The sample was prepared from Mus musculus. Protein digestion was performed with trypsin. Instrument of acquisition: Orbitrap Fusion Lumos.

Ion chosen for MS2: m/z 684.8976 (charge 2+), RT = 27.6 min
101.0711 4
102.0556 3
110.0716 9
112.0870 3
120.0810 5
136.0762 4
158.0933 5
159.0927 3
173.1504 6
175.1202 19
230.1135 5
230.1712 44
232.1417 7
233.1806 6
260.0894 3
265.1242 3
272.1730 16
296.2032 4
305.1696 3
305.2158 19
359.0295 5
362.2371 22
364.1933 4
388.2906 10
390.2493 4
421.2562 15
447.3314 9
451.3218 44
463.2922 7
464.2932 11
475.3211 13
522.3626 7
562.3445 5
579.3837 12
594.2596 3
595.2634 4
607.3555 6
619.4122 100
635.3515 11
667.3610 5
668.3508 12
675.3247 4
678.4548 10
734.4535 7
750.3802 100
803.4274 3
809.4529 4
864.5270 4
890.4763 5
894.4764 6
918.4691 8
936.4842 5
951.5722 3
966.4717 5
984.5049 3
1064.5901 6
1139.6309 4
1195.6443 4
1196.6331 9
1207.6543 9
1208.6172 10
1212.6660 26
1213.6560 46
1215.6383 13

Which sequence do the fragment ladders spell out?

The precursor at m/z 684.8976 with charge 2+ has a neutral mass of 1367.781 Da.

y series, C-terminal end first, starting from the mass of water plus a proton (19.018):
y1 451.3218: +432.3040 = K(+304.21)
y2 522.3626: +71.0408 = A
y3 619.4122: +97.0496 = P
y5 894.4764: +275.0642 = a gap (could be C(+57.02) + D, in either order)
Remaining mass between the last y ion and MH+: 474.31 = a gap (could be A + V, or G + L/I, after taking off the terminal +304.21, in either order)

b series | from N-terminus | start H+ (1.007):
b1 362.2371: +361.2298 = G with the terminal +304.21
b2 475.3211: +113.0840 = L/I
b3 635.3515: +160.0304 = C(+57.02)
b4 750.3802: +115.0287 = D
b6 918.4691: +168.0889 = a gap (could be A + P, in either order)
Gap between the last b ion and the whole peptide (MH+, less water): 432.31 = K(+304.21)

Sequence matched: (+304.21)-GLC(+57.02)DPAK(+304.21) (theoretical mass 1367.773 Da). The mass differences alone cannot distinguish L from I.

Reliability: 0.99
Identified fragments: 305.2158 is intact tag, 362.2371 is b1, 447.3314 is a2, 451.3218 is y1, 475.3211 is b2, 522.3626 is y2, 607.3555 is a3, 619.4122 is y3, 635.3515 is b3, 750.3802 is b4, 890.4763 is a6, 894.4764 is y5, 918.4691 is b6